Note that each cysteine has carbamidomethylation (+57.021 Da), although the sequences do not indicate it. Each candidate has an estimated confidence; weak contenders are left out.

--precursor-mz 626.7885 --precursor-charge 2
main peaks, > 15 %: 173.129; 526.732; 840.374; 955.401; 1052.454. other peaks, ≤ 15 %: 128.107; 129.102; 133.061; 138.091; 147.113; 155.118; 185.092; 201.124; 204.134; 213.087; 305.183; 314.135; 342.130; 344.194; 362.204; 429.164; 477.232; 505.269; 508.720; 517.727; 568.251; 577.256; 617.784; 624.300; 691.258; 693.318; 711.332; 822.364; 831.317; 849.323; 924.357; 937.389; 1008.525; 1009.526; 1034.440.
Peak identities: 147.113 y1 +K, 204.134 y2 +G, 305.183 y3 +T, 362.204 y4 +G, 477.232 y5 +D, 624.300 y6 +F, 711.332 y7 +S, 840.374 y8 +E, 955.401 y9 +D, 1052.454 y10 +P, 526.732 y10++, 577.256 y11++ +T, 201.124 b2 +VT, 129.102 y1-H2O, 344.194 y4-H2O, 693.318 y7-H2O, 822.364 y8-H2O, 937.389 y9-H2O, 1034.440 y10-H2O, 517.727 y10-H2O++, 568.251 y11-H2O++, 173.129 a2, 617.784 parent-H2O++, 185.092 internal PD-CO, 213.087 internal PD, 314.135 internal TPD, 342.130 internal PDE, 429.164 internal PDES, 691.258 internal PDESFD
Best candidate: VTPDESFDGTGK
Match confidence: 99%
Alternative assignments: nothing close
Molecular formula: C53H81N13O22 | Monoisotopic mass: 1251.5619 Da | Intensity explained: 93% | Protein: PDZ domain-containing protein (KIW84_075429, A0A9D4VWN6) | Location: 282-293 | Protein's organism: Pisum sativum | Residues the ladder does not order: none

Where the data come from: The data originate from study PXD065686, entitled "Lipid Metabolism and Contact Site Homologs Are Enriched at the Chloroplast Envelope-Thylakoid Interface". The biological source of the sample is Lathyrus oleraceus. The sample was digested using trypsin. Source instrument: Orbitrap Eclipse.